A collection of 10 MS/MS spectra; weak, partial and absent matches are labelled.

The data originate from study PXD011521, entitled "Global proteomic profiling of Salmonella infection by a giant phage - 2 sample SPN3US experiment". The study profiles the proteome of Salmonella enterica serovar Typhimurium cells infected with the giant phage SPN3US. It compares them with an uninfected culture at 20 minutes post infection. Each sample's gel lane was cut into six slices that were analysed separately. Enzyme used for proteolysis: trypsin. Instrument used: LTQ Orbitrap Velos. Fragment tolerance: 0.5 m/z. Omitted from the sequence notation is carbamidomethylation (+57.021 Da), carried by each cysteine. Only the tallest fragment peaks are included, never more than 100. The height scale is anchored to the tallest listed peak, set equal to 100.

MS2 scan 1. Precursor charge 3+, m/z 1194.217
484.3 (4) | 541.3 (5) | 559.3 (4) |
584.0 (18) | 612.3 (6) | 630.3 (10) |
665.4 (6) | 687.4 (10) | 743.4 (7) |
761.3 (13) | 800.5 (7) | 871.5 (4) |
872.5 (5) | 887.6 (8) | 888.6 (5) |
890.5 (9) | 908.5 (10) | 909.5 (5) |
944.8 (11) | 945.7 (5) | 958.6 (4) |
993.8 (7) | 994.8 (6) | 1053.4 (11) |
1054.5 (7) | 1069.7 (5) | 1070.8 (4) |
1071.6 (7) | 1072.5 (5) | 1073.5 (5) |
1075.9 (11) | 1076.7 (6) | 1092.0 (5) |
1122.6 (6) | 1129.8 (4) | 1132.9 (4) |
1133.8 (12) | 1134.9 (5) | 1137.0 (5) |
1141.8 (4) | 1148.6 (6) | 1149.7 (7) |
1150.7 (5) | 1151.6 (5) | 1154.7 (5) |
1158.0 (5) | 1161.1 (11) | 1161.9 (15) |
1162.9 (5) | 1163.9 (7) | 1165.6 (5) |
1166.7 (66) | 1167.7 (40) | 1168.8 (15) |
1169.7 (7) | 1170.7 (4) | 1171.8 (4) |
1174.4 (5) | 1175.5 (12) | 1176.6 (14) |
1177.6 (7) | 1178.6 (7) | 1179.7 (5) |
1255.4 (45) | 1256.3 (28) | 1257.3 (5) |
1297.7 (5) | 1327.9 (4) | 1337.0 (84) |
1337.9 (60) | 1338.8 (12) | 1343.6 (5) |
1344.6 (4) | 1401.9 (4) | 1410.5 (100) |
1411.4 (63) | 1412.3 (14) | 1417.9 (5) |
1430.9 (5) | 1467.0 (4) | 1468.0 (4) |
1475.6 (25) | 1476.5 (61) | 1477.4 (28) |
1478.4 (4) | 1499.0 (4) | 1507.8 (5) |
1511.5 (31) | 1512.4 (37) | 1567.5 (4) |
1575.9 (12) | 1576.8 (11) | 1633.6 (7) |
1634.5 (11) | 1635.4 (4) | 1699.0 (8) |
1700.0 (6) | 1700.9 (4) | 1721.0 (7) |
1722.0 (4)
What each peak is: 800.5: y8, 871.5: y9 +A, 1069.7: y11 +PT, 1166.7: y12 +P, 584.0: y12++, 944.8: y19++, 1075.9: y21++ +YV, 1255.4: y24++ +DED, 1410.5: y26++ +FY, 1511.5: y28++ +AM, 1575.9: y29++ +E, 559.3: b6, 761.3: b8 +AM, 908.5: b9 +F, 1071.6: b10 +Y, 1122.6: b20++, 1148.6: y12-H2O, 541.3: b6-H2O, 890.5: b9-H2O, 1053.4: b10-H2O, 630.3: y6 or b7, 1337.0: y25++ or y14, 1475.6: b28++ or y27++, 909.5: b9 isotope, 1054.5: b10-H2O isotope, 1072.5: b10 isotope, 1167.7: y12 isotope
ID: AAGDDEAMFYDEDYVTALEHGLPPTAGLGIGIDR via the M+1 peak
Confidence in the match: 0.85
Other candidates: anything else (0.15)
Modified residues: none; Calculated monoisotopic mass: 3578.6511 Da; Explained intensity: 44%; Residues the ladder does not order: A1-D5, A7-M8, D11-D13, Y14-V15, T16-H20, G21-L22, P24-T25, G27-R34

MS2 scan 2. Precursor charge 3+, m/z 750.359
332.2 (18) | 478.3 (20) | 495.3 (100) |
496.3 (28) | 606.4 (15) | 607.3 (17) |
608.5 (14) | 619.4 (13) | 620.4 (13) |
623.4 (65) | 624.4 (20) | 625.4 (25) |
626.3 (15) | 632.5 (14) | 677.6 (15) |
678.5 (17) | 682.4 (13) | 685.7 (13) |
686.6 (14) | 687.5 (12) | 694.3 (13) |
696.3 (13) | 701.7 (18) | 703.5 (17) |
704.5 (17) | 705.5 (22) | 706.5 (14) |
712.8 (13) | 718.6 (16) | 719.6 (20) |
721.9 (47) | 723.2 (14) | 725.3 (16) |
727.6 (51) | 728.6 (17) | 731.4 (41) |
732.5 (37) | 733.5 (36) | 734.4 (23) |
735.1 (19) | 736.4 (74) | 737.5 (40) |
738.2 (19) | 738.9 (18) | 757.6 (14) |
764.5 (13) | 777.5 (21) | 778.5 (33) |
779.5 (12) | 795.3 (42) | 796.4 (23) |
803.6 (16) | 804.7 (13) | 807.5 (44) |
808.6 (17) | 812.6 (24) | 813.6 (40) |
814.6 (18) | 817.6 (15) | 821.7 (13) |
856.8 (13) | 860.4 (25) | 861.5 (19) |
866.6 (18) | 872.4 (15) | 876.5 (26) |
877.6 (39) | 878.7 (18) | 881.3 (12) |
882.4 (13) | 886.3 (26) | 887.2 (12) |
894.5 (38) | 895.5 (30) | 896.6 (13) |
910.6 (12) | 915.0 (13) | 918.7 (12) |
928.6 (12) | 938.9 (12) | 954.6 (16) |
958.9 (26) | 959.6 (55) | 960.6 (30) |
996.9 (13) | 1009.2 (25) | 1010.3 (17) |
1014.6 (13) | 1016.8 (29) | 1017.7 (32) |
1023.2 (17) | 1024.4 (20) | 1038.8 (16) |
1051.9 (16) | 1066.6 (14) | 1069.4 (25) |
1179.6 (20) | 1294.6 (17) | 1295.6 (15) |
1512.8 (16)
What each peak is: 332.2: y3 +QGK, 495.3: y4 +Y, 623.4: y5 +Q, 736.4: y6 +L, 807.5: y7 +A, 954.6: y8 +F, 727.6: y13++, 812.6: y15++ +GL, 886.3: y16++ +F, 959.6: y17++ +F, 478.3: b4, 625.4: b5 +F, 682.4: b6 +G, 795.3: b7 +L, 894.5: b8 +V, 1066.6: b10 +DG, 1179.6: b11 +L, 1294.6: b12 +D, 1512.8: b14 +FA, 813.6: b15++ +L, 877.6: b16++ +Q, 1023.2: b18++ +YQ, 606.4: y5-NH3, 607.3: b5-H2O, 876.5: b8-H2O, 496.3: y4 isotope, 624.4: y5 isotope, 737.5: y6 isotope, 796.4: b7 isotope, 808.6: y7 isotope, 1295.6: b12 isotope
ID: NTDFFGLVDGLDFALQYQGK via the M+1 peak
Confidence in the match: 0.85
Other candidates: anything else (0.15)
Modified residues: none; Calculated monoisotopic mass: 2247.0848 Da; Explained intensity: 44%; Residues the ladder does not order: N1-D3, D9-G10, G19-K20

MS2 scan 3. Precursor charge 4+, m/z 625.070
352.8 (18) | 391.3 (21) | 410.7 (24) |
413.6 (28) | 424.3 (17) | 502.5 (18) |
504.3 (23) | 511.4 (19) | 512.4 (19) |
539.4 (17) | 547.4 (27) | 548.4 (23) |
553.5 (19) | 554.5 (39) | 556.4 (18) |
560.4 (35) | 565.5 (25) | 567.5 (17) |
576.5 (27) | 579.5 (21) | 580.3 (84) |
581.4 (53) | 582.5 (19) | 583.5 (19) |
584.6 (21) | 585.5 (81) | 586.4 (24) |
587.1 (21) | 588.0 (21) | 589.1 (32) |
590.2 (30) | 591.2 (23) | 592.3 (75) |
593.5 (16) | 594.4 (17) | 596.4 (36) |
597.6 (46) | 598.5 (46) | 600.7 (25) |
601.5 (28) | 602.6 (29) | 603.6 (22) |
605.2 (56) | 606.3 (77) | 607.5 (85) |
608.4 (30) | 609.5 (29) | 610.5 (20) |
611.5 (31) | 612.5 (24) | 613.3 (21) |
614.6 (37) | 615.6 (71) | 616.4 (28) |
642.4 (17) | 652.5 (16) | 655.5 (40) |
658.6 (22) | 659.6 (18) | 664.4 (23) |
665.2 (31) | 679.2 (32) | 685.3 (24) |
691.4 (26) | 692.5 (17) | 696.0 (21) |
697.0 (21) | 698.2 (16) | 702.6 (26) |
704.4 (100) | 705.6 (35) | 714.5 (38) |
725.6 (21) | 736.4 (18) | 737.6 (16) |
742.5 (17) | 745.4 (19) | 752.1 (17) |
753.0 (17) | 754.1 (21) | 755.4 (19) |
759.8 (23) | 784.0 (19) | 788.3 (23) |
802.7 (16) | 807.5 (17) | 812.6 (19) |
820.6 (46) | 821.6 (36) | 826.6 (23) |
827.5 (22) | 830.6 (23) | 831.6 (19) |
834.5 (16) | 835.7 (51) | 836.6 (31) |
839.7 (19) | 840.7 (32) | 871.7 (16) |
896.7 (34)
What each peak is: 565.5: y5, 652.5: y6 +S, 820.6: y8 +PA, 807.5: y15++, 871.7: y17++ +AG, 642.4: b7, 755.4: b8 +I, 664.4: b14++
ID: AEGILGTIAGDDTIFTTPASGFSVR via the M+1 peak
Confidence in the match: 0.90
Other candidates: none found
Modified residues: none; Calculated monoisotopic mass: 2495.2544 Da; Explained intensity: 6%; Residues the ladder does not order: A1-T7, A9-G10, D11-I14, F15-T17, P18-A19, G21-R25

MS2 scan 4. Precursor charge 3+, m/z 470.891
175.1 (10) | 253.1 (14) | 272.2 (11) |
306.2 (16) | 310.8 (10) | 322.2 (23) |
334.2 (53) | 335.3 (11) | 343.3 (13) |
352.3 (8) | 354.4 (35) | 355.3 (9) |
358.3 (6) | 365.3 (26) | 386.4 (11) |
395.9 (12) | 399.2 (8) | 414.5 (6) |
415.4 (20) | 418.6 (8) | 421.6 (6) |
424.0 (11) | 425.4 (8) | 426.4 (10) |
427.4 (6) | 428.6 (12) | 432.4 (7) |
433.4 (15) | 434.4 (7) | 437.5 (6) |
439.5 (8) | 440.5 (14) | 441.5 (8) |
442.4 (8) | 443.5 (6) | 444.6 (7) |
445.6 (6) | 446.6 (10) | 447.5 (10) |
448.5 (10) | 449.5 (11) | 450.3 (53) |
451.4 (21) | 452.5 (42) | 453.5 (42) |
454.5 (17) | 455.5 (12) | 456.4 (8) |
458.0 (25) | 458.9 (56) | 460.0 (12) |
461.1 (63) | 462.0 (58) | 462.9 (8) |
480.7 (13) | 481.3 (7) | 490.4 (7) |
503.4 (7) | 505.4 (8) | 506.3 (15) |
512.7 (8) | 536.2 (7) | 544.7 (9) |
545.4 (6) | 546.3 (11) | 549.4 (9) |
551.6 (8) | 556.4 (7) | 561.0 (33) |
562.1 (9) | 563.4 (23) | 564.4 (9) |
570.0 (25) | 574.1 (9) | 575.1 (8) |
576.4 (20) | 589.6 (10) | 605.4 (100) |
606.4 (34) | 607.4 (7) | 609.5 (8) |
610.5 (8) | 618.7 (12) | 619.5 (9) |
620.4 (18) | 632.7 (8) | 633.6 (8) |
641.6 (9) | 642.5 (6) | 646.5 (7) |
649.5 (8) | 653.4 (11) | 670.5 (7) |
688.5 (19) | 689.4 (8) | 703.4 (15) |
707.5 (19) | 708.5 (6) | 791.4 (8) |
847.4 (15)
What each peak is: 175.1: y1 +R, 322.2: y2 +F, 450.3: y3 +Q, 563.4: y4 +L, 620.4: y5 +G, 707.5: y6 +S, 354.4: y6++, 570.0: y10++, 272.2: b3 +DGV, 703.4: b7, 352.3: b7++, 395.9: b8++ +S, 847.4: b9 +G, 358.3: a4, 451.4: y3 isotope, 564.4: y4 isotope, 708.5: y6 isotope
ID: DGVNSTESGLQFR via the M+1 peak
Confidence in the match: 0.99
Other candidates: none found
Modified residues: none; Calculated monoisotopic mass: 1408.6583 Da; Explained intensity: 20%; Residues the ladder does not order: D1-V3, N4-E7

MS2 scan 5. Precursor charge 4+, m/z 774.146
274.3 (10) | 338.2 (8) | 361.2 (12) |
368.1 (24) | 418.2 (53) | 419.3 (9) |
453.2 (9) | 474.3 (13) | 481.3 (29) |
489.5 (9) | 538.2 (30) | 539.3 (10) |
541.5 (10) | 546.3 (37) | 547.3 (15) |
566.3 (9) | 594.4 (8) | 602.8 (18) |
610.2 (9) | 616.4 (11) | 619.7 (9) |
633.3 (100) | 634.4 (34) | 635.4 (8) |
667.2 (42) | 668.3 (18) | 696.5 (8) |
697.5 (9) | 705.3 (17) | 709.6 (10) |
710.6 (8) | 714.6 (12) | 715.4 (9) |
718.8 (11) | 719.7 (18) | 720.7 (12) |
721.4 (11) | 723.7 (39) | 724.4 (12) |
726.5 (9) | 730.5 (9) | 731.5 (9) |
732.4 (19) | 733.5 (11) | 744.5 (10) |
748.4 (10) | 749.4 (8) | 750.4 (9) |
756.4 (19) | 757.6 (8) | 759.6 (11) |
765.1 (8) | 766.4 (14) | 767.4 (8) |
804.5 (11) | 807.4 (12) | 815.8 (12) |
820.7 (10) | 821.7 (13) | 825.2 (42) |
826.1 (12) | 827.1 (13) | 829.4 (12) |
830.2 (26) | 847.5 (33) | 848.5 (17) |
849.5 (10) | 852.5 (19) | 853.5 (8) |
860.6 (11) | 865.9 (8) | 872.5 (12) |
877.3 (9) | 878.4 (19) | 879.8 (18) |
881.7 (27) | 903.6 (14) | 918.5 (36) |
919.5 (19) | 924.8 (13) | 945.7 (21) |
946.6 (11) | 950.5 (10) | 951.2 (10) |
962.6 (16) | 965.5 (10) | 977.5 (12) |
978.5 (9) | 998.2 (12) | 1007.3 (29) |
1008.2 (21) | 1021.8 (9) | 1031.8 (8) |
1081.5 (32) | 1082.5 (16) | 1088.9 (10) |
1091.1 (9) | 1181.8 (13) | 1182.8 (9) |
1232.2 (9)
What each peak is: 361.2: y3 +SVR, 418.2: y4 +G, 546.3: y5 +Q, 633.3: y6 +S, 732.4: y7 +V, 847.5: y8 +D, 918.5: y9 +A, 1081.5: y10 +Y, 825.2: y15++, 881.7: y16++ +I, 945.7: y17++ +Q, 368.1: b3 +GYM[+15.9949], 481.3: b4 +I, 538.2: b5 +G, 750.4: b7 +PN[+0.9840], 807.4: b8 +G, 878.4: b9 +A, 977.5: b10 +V, 723.7: b14++, 950.5: b18++, 1007.3: b19++ +L, 1181.8: b22++ +YAD, 829.4: b16++ or y8-H2O, 419.3: y4 isotope, 539.3: b5 isotope, 547.3: y5 isotope, 634.4: y6 isotope, 733.5: y7 isotope, 848.5: y8 isotope, 919.5: y9 isotope, 978.5: b10 isotope, 1082.5: y10 isotope
ID: GYM[+15.9949]IGPN[+0.9840]GAVNLQIIVNQLYADVSQGSVR
Confidence in the match: 0.90
Other candidates: none found
Modified residues: oxidation on M3 and deamidation on N7; Calculated monoisotopic mass: 3092.5601 Da; Explained intensity: 49%; Residues the ladder does not order: G1-M3, P6-N7, N11-L12, I15-Q18, S27-R29

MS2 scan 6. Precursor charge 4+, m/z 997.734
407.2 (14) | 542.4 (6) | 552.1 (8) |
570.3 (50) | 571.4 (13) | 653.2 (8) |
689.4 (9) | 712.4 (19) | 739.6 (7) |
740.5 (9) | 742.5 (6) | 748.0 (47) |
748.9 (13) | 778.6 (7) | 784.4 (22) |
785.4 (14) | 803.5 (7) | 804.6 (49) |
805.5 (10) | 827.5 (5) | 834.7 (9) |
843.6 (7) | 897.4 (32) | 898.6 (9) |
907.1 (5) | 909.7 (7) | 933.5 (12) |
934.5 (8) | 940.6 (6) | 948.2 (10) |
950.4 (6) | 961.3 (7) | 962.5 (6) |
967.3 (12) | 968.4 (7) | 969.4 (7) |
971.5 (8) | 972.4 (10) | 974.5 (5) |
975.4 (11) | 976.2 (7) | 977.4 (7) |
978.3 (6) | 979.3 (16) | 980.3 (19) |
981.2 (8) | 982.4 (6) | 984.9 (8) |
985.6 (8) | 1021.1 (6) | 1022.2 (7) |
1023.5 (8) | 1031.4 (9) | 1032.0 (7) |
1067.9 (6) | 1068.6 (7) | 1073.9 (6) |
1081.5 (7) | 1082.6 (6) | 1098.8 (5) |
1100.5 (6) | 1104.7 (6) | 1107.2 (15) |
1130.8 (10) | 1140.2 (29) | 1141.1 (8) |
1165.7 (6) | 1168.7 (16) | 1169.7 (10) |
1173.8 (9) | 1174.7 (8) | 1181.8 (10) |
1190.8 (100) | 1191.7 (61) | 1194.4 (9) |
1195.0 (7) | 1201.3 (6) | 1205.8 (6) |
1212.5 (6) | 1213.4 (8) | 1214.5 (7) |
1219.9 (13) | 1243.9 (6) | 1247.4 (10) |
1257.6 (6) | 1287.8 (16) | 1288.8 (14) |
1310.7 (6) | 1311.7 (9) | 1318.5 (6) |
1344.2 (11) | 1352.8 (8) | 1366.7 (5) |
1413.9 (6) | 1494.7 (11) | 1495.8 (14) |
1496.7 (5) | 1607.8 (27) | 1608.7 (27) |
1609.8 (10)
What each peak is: 407.2: y3 +PYK, 570.3: y4 +Y, 784.4: y6 +DV, 897.4: y7 +I, 1168.7: y10 +GDV, 971.5: y17++, 1021.1: y18++ +V, 1190.8: y21++ +PIE, 1247.4: y22++ +L, 1311.7: y24++ +GA, 542.4: b5, 689.4: b6 +F, 803.5: b7 +N, 1366.7: b12, 1494.7: b14 +GA, 748.0: b14++, 1607.8: b15 +L, 804.6: b15++, 1130.8: b21++, 1287.8: b24++ +SNL, 1023.5: b19++ or a9, 571.4: y4 isotope, 898.6: y7 isotope, 1169.7: y10 isotope, 1608.7: b15 isotope
ID: IAPIFFNTM[+15.9949]EDAGALPIEVDVSNLNMGDVIDVYPYK via the M+1 peak
Confidence in the match: 0.55
Other candidates: IAPIFFNTM[+15.9949]EDAGALPIEVDVSNLN[+0.9840]MGDVIDVYPYK (0.10); IAPIFFNTM[+15.9949]EDAGALPIEVDVSN[+0.9840]LNMGDVIDVYPYK (0.05); anything else (0.30)

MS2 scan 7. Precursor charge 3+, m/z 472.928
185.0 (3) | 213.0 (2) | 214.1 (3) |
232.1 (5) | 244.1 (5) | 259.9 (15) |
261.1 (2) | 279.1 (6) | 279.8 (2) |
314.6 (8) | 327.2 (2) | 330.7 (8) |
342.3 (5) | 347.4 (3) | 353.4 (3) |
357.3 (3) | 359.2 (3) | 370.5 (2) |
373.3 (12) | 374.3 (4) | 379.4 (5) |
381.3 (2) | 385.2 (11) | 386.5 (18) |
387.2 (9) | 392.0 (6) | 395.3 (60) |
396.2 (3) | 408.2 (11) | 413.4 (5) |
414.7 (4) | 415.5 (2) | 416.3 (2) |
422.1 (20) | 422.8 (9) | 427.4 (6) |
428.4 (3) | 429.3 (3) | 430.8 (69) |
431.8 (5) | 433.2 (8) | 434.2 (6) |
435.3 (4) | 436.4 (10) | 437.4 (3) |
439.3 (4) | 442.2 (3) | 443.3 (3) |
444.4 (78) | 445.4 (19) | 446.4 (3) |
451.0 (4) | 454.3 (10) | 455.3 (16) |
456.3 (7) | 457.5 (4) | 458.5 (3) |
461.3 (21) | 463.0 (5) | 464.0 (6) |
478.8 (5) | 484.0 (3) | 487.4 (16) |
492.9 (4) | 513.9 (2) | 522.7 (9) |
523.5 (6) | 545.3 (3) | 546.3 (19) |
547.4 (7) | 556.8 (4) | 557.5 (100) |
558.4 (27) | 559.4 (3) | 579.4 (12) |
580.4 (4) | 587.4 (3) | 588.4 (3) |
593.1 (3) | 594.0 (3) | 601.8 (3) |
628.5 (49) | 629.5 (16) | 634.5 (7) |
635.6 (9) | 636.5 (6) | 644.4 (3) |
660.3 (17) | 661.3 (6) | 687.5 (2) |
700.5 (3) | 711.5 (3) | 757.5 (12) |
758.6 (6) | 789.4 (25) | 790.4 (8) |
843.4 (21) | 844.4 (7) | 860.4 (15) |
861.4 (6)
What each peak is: 373.3: y3 +LLK, 444.4: y4 +A, 557.5: y5 +L, 386.5: y7++ +TL, 214.1: b2 +[+42.0106]-NG, 860.4: b8, 430.8: b8++, 487.4: b9++ +L, 579.4: b11++ +AL, 314.6: b6-H2O++, 843.4: b8-NH3, 522.7: b10++ or y10++, 445.4: y4 isotope, 558.4: y5 isotope, 844.4: b8-NH3 isotope, 861.4: b8 isotope
ID: [+42.0106]-NGCGKSTLLALLK
Confidence in the match: 0.65
Other candidates: anything else (0.35)

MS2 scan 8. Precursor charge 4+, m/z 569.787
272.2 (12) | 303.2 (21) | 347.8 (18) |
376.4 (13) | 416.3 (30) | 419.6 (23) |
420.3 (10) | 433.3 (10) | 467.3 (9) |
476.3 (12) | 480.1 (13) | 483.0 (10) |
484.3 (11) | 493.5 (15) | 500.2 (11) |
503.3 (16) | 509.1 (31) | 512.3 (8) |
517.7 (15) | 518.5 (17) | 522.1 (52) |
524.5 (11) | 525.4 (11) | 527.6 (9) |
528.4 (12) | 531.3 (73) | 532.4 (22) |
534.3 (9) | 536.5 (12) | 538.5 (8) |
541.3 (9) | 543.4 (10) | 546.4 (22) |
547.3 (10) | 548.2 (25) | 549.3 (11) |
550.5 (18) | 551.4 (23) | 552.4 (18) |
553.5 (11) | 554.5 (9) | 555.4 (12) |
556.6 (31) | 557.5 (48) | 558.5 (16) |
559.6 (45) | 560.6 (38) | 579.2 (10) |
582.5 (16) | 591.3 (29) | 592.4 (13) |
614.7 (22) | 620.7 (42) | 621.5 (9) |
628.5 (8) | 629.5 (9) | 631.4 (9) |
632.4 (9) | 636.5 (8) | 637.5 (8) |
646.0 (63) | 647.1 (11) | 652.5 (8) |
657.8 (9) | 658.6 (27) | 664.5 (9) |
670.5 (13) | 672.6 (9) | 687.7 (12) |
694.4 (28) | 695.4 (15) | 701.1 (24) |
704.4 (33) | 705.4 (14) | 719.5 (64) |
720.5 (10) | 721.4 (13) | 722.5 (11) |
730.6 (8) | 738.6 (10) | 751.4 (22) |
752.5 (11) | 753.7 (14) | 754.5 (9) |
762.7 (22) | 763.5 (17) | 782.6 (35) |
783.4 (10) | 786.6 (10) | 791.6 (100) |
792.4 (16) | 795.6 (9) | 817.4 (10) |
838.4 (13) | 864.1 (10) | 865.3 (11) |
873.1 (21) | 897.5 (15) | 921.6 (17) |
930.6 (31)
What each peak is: 303.2: y2 +QR, 416.3: y3 +I, 531.3: y4 +D, 694.4: y5 +Y, 751.4: y6 +G, 838.4: y7 +S, 646.0: b11++, 719.5: b12++ +F, 509.1: b13+++ +S, 791.6: b14++ +G, 873.1: b15++ +Y, 930.6: b16++ +D, 620.7: b16+++, 782.6: b14-H2O++, 532.4: y4 isotope, 695.4: y5 isotope, 752.5: y6 isotope
ID: LGM[+15.9949]LHHFPDLLFSGYDIQR via the M+1 peak
Confidence in the match: 0.40
Other candidates: LGMLHH[+15.9949]FPDLLFSGYDIQR via the M+1 peak (0.30); LGMLHHFP[+15.9949]DLLFSGYDIQR via the M+1 peak (0.25)

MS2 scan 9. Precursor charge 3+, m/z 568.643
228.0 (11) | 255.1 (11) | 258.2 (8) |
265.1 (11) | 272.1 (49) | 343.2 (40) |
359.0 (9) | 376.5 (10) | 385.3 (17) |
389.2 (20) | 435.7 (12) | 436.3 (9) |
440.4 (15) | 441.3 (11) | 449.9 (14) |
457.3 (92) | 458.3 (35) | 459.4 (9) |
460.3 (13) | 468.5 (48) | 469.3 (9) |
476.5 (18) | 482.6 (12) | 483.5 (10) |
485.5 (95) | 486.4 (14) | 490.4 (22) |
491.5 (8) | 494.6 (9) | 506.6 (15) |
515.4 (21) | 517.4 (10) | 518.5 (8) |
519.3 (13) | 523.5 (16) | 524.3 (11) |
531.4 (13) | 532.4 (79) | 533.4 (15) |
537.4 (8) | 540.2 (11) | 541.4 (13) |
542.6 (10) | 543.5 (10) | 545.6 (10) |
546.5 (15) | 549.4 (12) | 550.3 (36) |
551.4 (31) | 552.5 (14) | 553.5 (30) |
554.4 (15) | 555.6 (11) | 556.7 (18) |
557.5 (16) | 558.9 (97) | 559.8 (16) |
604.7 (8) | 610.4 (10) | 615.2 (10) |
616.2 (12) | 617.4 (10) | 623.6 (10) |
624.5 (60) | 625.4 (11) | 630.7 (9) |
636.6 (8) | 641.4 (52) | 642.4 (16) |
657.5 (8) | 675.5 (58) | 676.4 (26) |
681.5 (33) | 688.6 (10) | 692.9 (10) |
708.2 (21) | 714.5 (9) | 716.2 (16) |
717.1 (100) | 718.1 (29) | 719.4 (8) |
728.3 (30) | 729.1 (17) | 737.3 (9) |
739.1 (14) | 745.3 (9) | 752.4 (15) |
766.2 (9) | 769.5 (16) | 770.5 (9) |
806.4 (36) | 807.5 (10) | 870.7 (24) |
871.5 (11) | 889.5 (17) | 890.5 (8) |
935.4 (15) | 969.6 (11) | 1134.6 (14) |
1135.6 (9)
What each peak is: 272.1: y2 +PR, 343.2: y3 +A, 457.3: y4 +N, 641.4: y6 +AI, 769.5: y7 +Q, 385.3: y7++, 449.9: y8++ +E, 515.4: y9++ +M, 519.3: b4, 675.5: b6 +GV, 806.4: b7 +M, 468.5: b8++ +E, 532.4: b9++ +Q, 1134.6: b10 +A, 624.5: b11++ +I, 681.5: b12++ +N, 717.1: b13++ +A, 657.5: b6-H2O, 558.9: b10-H2O++, 265.1: a2, 458.3: y4 isotope, 642.4: y6 isotope, 676.4: b6 isotope, 770.5: y7 isotope, 807.5: b7 isotope, 1135.6: b10 isotope
ID: [+26.0157]-LH[+15.9949]ILGVMEQAINAPR
Confidence in the match: 0.80
Other candidates: [+26.0157]-LHILGVM[+15.9949]EQAINAPR (0.10)

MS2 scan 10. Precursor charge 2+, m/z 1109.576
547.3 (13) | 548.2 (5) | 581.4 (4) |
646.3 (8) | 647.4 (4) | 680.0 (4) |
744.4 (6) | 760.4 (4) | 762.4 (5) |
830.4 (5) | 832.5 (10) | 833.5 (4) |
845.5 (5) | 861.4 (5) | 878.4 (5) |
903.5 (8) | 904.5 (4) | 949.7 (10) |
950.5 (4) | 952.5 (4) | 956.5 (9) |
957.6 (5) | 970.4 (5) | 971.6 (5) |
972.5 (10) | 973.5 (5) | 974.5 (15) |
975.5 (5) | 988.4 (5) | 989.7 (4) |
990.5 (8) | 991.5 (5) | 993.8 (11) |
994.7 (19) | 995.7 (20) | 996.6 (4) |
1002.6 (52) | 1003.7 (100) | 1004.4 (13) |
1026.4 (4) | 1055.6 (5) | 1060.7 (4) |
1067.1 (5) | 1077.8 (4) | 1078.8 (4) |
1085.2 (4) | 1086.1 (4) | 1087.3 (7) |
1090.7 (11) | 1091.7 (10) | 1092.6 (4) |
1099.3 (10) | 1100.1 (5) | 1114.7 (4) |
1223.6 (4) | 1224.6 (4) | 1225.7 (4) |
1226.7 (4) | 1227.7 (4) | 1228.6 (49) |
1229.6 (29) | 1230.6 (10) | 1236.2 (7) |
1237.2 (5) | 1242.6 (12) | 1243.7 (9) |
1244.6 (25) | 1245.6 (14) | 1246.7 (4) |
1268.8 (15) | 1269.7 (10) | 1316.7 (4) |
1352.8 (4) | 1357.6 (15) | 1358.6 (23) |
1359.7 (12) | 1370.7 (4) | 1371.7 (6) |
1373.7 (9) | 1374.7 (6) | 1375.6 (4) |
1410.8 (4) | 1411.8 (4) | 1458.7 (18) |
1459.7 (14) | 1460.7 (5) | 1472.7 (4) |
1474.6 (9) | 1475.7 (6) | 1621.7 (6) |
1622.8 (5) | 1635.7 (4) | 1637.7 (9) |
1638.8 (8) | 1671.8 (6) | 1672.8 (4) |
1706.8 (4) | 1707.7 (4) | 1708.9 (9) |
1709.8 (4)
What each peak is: 547.3: y5, 646.3: y6 +V, 832.5: y7 +W, 903.5: y8 +A, 1002.6: y9 +V, 1244.6: y11 +P[+15.9949]E, 1373.7: y12 +E, 1474.6: y13 +T, 1637.7: y14 +Y, 1708.9: y15 +A, 1003.7: y18++ +PSI, 581.4: b6, 744.4: b7 +Y, 845.5: b8 +T, 974.5: b9 +E, 1671.8: b15, 1226.7: y11-H2O, 994.7: y18-H2O++, 956.5: b9-H2O, 548.2: y5 isotope, 647.4: y6 isotope, 833.5: y7 isotope, 904.5: y8 isotope, 957.6: b9-H2O isotope, 975.5: b9 isotope, 1245.6: y11 isotope, 1374.7: y12 isotope, 1475.7: y13 isotope, 1638.8: y14 isotope, 1672.8: b15 isotope, 1709.8: y15 isotope
ID: VIPSIAYTEP[+15.9949]EVAWVGLTEK
Confidence in the match: 0.65
Other candidates: anything else (0.35)